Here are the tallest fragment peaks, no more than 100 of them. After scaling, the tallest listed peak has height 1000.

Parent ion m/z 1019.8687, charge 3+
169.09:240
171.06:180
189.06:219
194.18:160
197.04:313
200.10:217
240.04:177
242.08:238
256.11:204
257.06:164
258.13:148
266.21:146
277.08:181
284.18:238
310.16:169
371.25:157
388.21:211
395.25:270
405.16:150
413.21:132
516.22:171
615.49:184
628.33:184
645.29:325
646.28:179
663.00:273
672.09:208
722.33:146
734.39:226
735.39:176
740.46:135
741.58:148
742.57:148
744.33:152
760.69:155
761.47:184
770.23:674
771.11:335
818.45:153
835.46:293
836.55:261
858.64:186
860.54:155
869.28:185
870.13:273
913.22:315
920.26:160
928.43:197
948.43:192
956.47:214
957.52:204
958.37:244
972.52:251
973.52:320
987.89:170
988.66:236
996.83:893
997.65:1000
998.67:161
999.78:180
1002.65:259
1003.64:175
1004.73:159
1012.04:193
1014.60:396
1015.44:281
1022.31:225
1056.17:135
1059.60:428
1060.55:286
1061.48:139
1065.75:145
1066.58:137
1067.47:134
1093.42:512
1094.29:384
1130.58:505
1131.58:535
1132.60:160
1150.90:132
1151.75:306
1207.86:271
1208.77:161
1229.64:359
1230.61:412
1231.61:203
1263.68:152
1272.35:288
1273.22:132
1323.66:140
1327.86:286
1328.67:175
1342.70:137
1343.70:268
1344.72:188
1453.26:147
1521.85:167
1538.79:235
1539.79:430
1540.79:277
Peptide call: STAQQELDGK[+8.0142]PASPTPVIVASHTANK[+8.0142]EEK[+8.0142]
Confidence: 99%
Chemical formula: C111[13C]18H213N31[15N]6O47; Matched intensity: 35%; Bonds covered: 18 of 28; Species: Homo sapiens; Observed mass: 3056.584 Da; Order taken from the database: S1-T2, A3-Q4, G9-K10, P11-S13, P14-T15, P16-V17, A24-K26, E28-K29
Peak annotations: b2-H2O = 171.06, b2 = 189.06, b3-H2O = 242.08, y2-H2O = 266.21, y2 = 284.18, b4 = 388.21, y3-H2O = 395.25, y3 = 413.21, b5 = 516.22, y11(2+) = 615.49, b6 = 645.29, b6 iso1 = 646.28, y12(2+) = 672.09, y6 = 734.39, y14(2+) = 770.23, y7-NH3 = 818.45, y7 = 835.46, b17(2+) = 858.64, y16(2+) = 869.28, y8 = 972.52, y19(2+) = 996.83, y9 = 1059.60, y9 iso1 = 1060.55, y21(2+) = 1093.42, y10 = 1130.58, y22(2+) = 1150.90, y11 = 1229.64, b26(2+) = 1323.66, y12 = 1342.70, y14-NH3 = 1521.85, y14 = 1538.79

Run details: The analysed material came from Homo sapiens. Acquired on Orbitrap Fusion. MS2 resolution: low (0.5 m/z tolerance).